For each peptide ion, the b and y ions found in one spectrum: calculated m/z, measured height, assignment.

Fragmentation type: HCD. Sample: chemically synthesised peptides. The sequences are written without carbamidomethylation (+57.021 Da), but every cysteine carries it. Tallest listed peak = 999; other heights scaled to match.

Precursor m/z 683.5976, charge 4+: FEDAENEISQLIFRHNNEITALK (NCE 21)
277.118 298 b2
392.145 42 b3
595.332 21 y15^3+
671.865 21 y11^2+
714.055 42 y18^3+
728.407 64 y12^2+
757.069 64 y19^3+
780.748 149 y20^3+
784.949 42 y13^2+
819.091 999 y21^3+
835.310 42 b7
848.978 42 y14^2+
862.105 170 y22^3+
862.426 170 b22^3+
892.494 106 y15^2+

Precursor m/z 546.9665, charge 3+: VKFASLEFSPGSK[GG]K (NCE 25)
147.113 20 y1
228.171 60 b2
315.682 799 y5^2+
359.198 200 y6^2+
375.239 10 b3
388.221 50 b7^2+
389.251 10 y2
432.732 50 y7^2+
446.276 30 b4
461.755 50 b8^2+
476.283 40 y3
497.254 10 y8^2+
505.271 120 b9^2+
533.308 180 b5
553.798 10 b10^2+
597.312 30 y10^2+
630.357 999 y5
632.830 10 y11^2+
646.392 50 b6
706.364 80 y12^2+
717.389 210 y6
746.893 10 b13^2+
770.412 20 y13^2+
775.435 270 b7
864.457 110 y7
922.503 160 b8
993.500 30 y8
1009.535 160 b9

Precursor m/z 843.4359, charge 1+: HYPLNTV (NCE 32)
219.134 40 y2
301.130 659 b2
333.177 170 y3
446.261 40 y4
511.266 50 b4
543.314 999 y5
625.309 50 b5
706.377 160 y6
726.357 20 b6

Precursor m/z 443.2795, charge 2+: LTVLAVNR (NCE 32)
175.119 210 y1
215.139 280 b2
286.679 30 y5^2+
289.162 50 y2
314.207 40 b3
388.230 190 y3
459.267 859 y4
498.329 30 b5
572.352 999 y5
671.420 879 y6
772.468 280 y7

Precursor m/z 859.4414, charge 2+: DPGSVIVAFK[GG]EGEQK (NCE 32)
147.113 40 y1
213.087 130 b2
270.108 170 b3
275.171 80 y2
357.140 350 b4
404.214 20 y3
456.209 410 b5
461.235 310 y4
569.293 500 b6
575.299 20 y9^2+
590.278 320 y5
668.361 210 b7
739.398 120 b8
801.928 80 y14^2+
832.416 320 y6
886.467 40 b9
979.484 529 y7
1050.521 999 y8
1149.590 919 y9
1262.674 789 y10
1361.742 230 y11
1448.774 60 y12
1505.796 80 y13

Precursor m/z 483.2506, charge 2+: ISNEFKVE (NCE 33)
148.060 370 y1
201.123 589 b2
247.129 210 y2
315.166 40 b3
375.224 949 y3
444.209 80 b4
522.292 709 y4
591.277 30 b5
651.335 220 y5
765.378 420 y6
852.410 999 y7

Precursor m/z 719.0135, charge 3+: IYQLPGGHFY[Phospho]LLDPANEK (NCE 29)
147.113 40 y1
276.155 30 y2
277.155 210 b2
390.198 50 y3
405.213 490 b3
518.297 50 b4
558.288 869 y5
673.315 90 y6
713.824 30 y11^2+
742.334 30 y12^2+
770.845 60 y13^2+
786.399 40 y7
819.372 999 y14^2+
875.914 280 y15^2+
899.483 40 y8
939.943 40 y16^2+
940.443 30 b16^2+
1021.475 100 y17^2+
1142.513 30 y9
1289.581 40 y10
1637.736 10 y14